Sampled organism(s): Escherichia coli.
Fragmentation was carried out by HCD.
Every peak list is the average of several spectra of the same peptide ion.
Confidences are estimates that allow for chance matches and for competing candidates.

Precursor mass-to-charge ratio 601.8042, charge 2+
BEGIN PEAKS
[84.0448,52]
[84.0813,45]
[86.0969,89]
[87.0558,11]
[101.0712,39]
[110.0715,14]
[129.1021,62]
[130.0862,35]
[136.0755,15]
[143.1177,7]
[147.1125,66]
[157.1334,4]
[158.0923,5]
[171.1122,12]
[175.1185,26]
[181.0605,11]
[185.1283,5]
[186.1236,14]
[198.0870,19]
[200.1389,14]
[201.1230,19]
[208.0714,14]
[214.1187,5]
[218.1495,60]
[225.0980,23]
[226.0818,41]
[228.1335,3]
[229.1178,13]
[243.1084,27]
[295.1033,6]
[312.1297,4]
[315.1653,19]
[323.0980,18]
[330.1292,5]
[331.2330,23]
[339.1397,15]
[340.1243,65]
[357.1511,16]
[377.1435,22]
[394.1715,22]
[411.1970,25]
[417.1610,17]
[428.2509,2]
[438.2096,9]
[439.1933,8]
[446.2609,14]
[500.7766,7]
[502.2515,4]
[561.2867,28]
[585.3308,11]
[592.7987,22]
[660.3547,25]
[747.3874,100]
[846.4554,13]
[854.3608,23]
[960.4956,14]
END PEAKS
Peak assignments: y1 +K 147.1125; y2 +A 218.1495; y3 +I 331.2330; y4 +D 446.2609; y5 +D 561.2867; y6 +V 660.3547; y7 +S 747.3874; y8 +V 846.4554; y9 +N 960.4956; b2 +QN 243.1084; b3 +N 357.1511; y1-H2O 129.1021; y1-NH3 130.0862; y2-H2O 200.1389; y2-NH3 201.1230; y4-H2O 428.2509; b2-H2O 225.0980; b2-NH3 226.0818; b3-H2O 339.1397; b3-NH3 340.1243; b4-H2O 438.2096; b4-NH3 439.1933; b8-H2O 854.3608; a1 101.0712; p-H2O^2+ 592.7987; internal-IA-CO 157.1334; internal-IA 185.1283; internal-NV-CO 186.1236; internal-NV 214.1187; internal-DI 229.1178; internal-VDD 330.1292; internal-SVDD 417.1610; immonium Q-NH3 84.0448; immonium K-NH3 84.0813; immonium L/I 86.0969; immonium N 87.0558
Proposed sequence: QNNVSVDDIAK, probability 99%
Modifications: none
Monoisotopic mass: 1201.5939 Da
Explained intensity: 79%
Bonds covered: 9 of 10
Taxon: Escherichia coli